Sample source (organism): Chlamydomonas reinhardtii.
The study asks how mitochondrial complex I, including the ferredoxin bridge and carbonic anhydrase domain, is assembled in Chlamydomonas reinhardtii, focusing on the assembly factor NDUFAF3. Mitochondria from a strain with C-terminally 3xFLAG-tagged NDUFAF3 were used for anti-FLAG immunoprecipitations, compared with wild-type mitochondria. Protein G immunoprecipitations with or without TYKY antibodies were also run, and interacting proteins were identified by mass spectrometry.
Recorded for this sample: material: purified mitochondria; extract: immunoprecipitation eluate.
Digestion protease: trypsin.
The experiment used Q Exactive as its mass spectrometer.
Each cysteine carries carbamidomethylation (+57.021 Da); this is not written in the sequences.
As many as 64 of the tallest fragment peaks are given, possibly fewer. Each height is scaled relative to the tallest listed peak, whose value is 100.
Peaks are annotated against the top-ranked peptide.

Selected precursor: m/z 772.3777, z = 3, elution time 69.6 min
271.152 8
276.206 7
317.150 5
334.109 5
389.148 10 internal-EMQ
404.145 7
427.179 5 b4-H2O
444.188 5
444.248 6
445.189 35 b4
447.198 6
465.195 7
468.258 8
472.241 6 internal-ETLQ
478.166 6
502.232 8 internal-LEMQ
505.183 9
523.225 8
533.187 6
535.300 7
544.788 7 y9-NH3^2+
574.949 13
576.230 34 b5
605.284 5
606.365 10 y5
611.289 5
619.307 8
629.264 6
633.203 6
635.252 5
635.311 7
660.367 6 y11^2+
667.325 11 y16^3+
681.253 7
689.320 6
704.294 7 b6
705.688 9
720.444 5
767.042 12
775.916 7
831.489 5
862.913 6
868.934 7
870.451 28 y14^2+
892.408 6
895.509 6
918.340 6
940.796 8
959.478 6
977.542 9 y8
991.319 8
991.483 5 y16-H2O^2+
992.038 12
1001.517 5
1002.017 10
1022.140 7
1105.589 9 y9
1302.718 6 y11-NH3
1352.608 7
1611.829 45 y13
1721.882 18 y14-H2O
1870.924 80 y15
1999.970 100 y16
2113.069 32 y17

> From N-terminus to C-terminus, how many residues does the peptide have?
The peptide is 19 residues long.

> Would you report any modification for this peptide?
Yes, specifically oxidation on M15.

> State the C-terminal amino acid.
The residue is lysine (K).

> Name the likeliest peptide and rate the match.
SDLEMQYETLQEELM(+15.99)ALKK
Match confidence: 99%
Lower-ranked matches: n/a